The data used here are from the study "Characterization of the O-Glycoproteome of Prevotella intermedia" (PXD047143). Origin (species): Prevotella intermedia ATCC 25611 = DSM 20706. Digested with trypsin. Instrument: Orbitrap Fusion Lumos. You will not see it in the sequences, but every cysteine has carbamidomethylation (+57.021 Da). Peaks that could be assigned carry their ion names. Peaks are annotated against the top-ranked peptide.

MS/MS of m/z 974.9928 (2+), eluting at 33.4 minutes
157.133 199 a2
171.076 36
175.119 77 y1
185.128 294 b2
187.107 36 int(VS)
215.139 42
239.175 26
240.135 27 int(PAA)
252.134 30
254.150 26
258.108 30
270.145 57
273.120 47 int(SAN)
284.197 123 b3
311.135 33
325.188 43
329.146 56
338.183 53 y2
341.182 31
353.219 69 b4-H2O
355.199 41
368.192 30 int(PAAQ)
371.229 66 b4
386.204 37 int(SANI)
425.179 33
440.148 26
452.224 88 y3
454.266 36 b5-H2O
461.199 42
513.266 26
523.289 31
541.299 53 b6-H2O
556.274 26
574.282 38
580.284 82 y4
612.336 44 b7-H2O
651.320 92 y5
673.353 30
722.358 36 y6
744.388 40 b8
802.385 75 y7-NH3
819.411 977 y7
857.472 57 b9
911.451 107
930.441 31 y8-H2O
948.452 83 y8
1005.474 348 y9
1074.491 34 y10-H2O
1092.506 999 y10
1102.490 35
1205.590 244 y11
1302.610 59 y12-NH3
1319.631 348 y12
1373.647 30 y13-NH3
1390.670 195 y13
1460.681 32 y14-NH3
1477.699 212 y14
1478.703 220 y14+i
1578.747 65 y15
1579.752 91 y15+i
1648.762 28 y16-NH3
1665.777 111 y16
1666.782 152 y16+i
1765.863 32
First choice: AIVSTSANISGEPAAQNYR
Conf.: firm
PTMs: none
Elemental formula: C82H133N25O30
Calculated mass: 1947.9650 Da
Error: +3.1 ppm
Bonds covered: 17 of 18
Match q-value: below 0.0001
Residues whose order the peaks leave open: A1-I2